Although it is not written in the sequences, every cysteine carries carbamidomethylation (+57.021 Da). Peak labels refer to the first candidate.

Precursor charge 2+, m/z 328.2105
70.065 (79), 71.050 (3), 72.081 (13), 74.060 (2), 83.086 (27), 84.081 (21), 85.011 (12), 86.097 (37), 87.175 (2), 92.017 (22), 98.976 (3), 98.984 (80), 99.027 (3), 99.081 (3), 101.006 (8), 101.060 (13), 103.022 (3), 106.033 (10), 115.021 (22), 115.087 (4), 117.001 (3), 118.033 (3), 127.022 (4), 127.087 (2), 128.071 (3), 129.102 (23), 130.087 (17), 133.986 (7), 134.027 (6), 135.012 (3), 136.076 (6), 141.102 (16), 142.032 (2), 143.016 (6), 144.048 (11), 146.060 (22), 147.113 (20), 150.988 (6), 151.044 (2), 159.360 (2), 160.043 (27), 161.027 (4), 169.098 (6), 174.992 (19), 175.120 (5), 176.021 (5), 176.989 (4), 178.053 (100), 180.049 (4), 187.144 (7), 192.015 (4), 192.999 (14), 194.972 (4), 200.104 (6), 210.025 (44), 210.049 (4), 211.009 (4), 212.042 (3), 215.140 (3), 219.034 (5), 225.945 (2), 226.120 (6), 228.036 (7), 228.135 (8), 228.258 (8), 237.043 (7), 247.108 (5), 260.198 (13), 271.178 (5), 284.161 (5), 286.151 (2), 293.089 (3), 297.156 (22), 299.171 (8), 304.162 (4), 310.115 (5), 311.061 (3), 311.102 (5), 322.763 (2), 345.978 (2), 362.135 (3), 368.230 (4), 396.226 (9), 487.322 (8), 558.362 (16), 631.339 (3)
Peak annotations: 70.065 [imm P], 86.097 [imm L/I], 129.102 [y1-H2O], 297.156 [b4], 84.081 [imm K-NH3], 147.113 [y1], 130.087 [y1-NH3], 141.102 [a2], 558.362 [y6], 260.198 [y2], 72.081 [imm V], 396.226 [b5], 487.322 [y5], 299.171 [int AGAV], 228.135 [int GAV], 226.120 [b3], 200.104 [int AGA], 169.098 [b2], 368.230 [a5]
ID: PAGAVLK
Confidence: 0.98
Next best: none
Calculated mass: 654.4065 Da
Precursor error: -0.0 ppm
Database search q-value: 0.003
Observed mass: 654.406 Da

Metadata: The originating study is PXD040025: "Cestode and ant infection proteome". Taxon: Temnothorax nylanderi. The digestion used trypsin. The peptide ions were fragmented by HCD; the mass spectrometer was Q Exactive HF.